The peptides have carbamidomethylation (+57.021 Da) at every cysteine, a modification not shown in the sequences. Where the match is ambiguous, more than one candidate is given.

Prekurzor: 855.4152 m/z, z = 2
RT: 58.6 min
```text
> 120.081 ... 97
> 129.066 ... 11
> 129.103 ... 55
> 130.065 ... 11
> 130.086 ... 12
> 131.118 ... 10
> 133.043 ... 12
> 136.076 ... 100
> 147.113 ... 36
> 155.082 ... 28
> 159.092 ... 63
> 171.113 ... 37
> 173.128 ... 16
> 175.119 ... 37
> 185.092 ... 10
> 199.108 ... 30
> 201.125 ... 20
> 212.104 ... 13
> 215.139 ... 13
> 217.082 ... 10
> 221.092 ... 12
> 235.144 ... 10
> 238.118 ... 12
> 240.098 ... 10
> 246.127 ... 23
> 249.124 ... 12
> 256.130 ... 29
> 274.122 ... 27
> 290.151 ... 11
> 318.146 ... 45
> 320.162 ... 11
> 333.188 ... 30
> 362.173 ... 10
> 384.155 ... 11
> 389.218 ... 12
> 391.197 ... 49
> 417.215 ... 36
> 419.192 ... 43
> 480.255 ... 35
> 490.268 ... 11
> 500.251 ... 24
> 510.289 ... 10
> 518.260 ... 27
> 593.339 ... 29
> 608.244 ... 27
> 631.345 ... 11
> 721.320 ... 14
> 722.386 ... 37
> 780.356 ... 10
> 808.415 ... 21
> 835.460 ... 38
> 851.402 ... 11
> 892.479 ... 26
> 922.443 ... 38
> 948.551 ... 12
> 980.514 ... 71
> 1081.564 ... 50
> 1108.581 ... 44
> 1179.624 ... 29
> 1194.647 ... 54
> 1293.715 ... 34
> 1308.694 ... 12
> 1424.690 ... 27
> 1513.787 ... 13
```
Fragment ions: {"175.119": "y1 +R", "333.188": "y3 +AS", "480.255": "y4 +F", "593.339": "y5 +I", "722.386": "y6 +E", "835.460": "y7 +I", "948.551": "y8 +L", "1108.581": "y9 +C", "1179.624": "y10 +A", "129.066": "b2 +GA", "384.155": "b5-H2O", "120.081": "imm F", "133.043": "imm C(cam)"}
Best hit: GAGTDEACLIEIFASR (secure)
Modified residues: only the fixed ones
Chemical formula: C72H116N20O26S
Mass error: +4.0 ppm
Share of listed intensity explained: 24%
Measured neutral mass: 1708.816 Da
Order taken from the database: G1-A2, G3-E6, A14-S15

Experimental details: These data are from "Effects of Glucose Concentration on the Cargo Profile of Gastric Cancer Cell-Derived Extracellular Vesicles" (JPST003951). The sample originates from Mus musculus. Sample details: strain: GAN-KP gastric cancer cells; material: extracellular vesicles from conditioned medium. Enzymatic digestion was performed using trypsin. Instrument for these spectra: Q Exactive.